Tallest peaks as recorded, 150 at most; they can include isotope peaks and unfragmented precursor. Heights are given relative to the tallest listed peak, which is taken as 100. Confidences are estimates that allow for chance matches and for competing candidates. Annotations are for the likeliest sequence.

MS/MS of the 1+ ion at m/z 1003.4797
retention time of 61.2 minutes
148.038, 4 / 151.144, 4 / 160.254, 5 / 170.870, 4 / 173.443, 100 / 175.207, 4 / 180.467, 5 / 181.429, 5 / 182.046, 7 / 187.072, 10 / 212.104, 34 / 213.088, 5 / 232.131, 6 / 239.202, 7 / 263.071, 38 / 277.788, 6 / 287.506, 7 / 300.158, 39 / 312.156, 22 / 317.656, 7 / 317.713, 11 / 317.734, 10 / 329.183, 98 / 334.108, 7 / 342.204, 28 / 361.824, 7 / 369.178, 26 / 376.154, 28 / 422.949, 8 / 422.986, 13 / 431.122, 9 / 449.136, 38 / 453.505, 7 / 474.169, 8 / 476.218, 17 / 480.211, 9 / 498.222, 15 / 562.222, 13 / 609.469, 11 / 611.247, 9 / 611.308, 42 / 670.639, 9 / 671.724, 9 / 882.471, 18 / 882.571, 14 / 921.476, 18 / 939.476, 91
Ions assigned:
187.072,b2
232.131,y2
300.158,b3
329.183,y3
476.218,y4
611.308,b6-CH4SO
Shortlist:
1. GELLDM[Oxidation]PNV | 99%
Mods: oxidation on M6
Chemical formula: C42H70N10O16S
Theoretical neutral mass: 1002.4692 Da
Mass error: +3.2 ppm
Explained intensity: 24%
Bonds covered: 5 of 8
Protein: COP9 signalosome complex subunit 7a (COPS7A, Q9UBW8)
Residues: 44-52

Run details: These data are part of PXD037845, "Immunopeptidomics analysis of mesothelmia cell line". organism=Homo sapiens. Protease treatment was omitted before the peptides were measured. Note that the instrument was Orbitrap Fusion.